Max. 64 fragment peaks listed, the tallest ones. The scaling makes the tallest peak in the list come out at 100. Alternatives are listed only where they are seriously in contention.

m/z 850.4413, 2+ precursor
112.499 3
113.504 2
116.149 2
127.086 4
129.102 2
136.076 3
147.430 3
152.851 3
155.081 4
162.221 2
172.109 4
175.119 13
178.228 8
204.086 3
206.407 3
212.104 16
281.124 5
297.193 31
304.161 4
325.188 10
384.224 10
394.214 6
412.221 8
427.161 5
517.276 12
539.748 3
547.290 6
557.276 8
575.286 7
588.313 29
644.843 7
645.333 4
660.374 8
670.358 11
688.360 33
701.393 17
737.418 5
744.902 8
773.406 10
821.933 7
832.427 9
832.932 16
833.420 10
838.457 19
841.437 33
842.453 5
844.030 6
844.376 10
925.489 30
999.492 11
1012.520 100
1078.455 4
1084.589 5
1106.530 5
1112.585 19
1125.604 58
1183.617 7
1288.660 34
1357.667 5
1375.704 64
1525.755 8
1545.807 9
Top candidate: GPGLSYLSSHIANVER [99%]
Intensity explained: 84%
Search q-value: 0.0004
Source protein: Gelsolin (GSN, Q3SX14)
Residues: 353-368
Peptide ends: one end was not made by the enzyme
Residues the ladder does not order: N13-V14
What each peak is: 175.119 (y1), 304.161 (y2), 517.276 (y4), 588.313 (y5), 701.393 (y6), 838.457 (y7), 925.489 (y8), 1012.520 (y9), 1125.604 (y10), 1288.660 (y11), 644.843 (y11 2+), 1375.704 (y12), 744.902 (y13 2+), 1545.807 (y14), 773.406 (y14 2+), 821.933 (y15 2+), 155.081 (b2), 212.104 (b3), 325.188 (b4), 412.221 (b5), 575.286 (b6), 688.360 (b7), 999.492 (b10), 1112.585 (b11), 1183.617 (b12), 1525.755 (b15), 394.214 (b5-H2O), 557.276 (b6-H2O), 670.358 (b7-H2O), 127.086 (a2), 297.193 (a4), 384.224 (a5), 547.290 (a6), 660.374 (a7), 1084.589 (a11), 841.437 (parent-H2O 2+), 136.076 (Imm-Y)

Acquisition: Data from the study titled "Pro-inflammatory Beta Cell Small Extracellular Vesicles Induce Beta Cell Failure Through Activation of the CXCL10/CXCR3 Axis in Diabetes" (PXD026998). Organism(s): Mus musculus. Sample details: strain: MIN6; material: small extracellular vesicles from beta cells. Digest: trypsin. Instrument: Orbitrap Fusion Lumos; fragmentation: HCD.